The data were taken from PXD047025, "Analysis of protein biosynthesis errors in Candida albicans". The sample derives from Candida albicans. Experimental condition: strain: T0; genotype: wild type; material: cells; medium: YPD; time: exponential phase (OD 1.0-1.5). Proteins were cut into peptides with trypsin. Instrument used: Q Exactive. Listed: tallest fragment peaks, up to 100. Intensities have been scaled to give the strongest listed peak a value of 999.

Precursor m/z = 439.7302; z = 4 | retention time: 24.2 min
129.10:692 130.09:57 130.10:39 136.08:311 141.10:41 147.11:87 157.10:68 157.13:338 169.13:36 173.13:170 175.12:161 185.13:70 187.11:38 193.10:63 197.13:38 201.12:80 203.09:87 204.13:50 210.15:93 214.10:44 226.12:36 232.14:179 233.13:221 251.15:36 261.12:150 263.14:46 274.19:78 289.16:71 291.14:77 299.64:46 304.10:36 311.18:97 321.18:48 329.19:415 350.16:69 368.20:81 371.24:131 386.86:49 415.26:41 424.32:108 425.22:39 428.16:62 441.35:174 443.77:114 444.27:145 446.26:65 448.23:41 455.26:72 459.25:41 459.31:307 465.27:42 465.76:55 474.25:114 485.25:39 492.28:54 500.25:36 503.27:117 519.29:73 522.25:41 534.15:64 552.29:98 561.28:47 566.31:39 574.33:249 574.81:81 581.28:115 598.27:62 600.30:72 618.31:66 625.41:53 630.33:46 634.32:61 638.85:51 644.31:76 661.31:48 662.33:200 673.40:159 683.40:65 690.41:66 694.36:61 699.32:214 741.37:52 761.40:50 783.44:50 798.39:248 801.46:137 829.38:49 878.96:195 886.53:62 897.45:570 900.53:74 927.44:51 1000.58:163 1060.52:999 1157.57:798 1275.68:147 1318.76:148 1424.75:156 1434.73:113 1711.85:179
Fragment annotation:
y1	175.12
y2	274.19
y4	459.31
y5	574.33
y6	673.40
y7	801.46
y8	900.53
y9²⁺	519.29
b2	185.13
y7-H2O	783.44
y10-NH3²⁺	574.81
y11-H2O	1275.68
y11-NH3²⁺	638.85
a2	157.13
Matches:
1) AIMM[Oxidation]QQHVQVDGKVR (confidence 55%)
2) AIM[Oxidation]MQQHVQVDGKVR (confidence 40%)